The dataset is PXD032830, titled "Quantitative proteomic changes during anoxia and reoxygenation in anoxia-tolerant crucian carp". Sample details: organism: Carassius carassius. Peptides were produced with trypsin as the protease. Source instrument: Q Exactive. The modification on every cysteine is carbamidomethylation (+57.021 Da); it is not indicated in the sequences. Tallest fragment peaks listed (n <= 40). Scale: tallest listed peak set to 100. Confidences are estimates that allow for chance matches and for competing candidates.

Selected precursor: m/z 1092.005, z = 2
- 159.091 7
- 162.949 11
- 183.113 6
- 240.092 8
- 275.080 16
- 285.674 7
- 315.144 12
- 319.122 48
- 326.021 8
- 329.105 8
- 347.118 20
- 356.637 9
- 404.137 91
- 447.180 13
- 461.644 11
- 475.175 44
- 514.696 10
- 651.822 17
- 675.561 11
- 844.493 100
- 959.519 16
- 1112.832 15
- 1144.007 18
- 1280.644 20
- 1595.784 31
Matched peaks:
mz,ion
844.49,y8
347.12,b2 +CW
404.14,b3 +G
329.11,b2-H2O
319.12,a2
159.09,W immonium
Putative peptide: CWGSVEADFEGTGGEVLTRL [low]